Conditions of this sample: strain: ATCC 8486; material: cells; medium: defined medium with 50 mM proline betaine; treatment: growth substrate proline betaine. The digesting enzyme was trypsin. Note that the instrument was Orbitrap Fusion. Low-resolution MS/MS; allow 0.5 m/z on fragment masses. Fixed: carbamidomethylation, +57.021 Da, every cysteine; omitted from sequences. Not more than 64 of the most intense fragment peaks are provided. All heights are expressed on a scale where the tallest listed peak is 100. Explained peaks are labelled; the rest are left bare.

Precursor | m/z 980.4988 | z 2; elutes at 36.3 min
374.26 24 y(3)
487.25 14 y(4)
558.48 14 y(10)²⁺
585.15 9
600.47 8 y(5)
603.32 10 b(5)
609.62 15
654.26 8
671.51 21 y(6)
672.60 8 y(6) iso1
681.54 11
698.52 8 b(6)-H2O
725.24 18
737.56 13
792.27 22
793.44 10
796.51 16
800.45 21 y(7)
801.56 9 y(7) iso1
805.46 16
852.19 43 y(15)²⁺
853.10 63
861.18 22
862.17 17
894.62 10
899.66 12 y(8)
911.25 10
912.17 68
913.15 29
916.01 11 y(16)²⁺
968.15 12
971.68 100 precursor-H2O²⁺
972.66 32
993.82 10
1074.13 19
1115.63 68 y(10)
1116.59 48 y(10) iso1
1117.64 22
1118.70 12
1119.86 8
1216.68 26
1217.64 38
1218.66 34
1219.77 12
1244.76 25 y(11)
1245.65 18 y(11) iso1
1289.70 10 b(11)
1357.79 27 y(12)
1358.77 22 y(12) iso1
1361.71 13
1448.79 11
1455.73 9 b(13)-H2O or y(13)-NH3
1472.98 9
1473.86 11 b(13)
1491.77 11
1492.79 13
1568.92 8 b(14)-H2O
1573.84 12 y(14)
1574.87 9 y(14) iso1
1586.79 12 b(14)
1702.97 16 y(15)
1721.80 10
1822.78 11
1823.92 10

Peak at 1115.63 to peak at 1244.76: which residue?
The distance between the peaks is 129.13, which fits the residue mass of glutamate (E), 129.04.

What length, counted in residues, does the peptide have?
Residue count: 17.

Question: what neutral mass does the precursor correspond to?
1958.983 Da [(m/z − 1.00728) × 2].

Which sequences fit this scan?
#1 EKETDLESEVEALIAQR (confidence 0.99)